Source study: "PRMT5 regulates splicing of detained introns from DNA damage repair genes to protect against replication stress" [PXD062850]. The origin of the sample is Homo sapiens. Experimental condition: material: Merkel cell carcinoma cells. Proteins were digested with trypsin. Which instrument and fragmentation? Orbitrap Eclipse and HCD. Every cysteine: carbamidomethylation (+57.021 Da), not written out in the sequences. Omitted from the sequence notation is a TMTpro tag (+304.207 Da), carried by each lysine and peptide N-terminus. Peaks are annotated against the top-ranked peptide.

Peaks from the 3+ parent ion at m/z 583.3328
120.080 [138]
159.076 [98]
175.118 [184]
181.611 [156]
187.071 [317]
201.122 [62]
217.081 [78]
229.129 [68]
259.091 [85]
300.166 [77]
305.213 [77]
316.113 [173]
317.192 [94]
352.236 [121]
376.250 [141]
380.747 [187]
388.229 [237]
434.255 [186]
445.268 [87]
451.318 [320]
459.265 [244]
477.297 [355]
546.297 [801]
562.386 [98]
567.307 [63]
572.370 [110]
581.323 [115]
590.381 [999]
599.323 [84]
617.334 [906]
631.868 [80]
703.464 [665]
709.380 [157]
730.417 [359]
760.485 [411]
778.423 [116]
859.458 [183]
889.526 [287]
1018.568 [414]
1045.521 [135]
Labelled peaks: 159.08 = internal-AS | 175.12 = y1 | 187.07 = internal-GE | 229.13 = y2-NH3 | 259.09 = internal-EE | 300.17 = y3-NH3 | 305.21 = tag ion | 316.11 = internal-GEE | 317.19 = y3 | 376.25 = b1 | 388.23 = y4 | 459.27 = y5 | 477.30 = b2 | 546.30 = y6 | 562.39 = a3 | 572.37 = b3-H2O | 590.38 = b3 | 599.32 = y7-H2O | 617.33 = y7 | 703.46 = b4 | 730.42 = y8 | 760.49 = b5 | 859.46 = y9 | 889.53 = b6 | 1018.57 = b7 | 1045.52 = y11
Possible sequences:
- ATLLGEELASAAAAR, 99%
Formula: C69[13C]7H131N19[15N]2O25; Intensity explained: 80%; Backbone bonds with an ion: 13 of 14; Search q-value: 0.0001; Neutral mass: 1746.977 Da; Order not fixed by the main ion series: none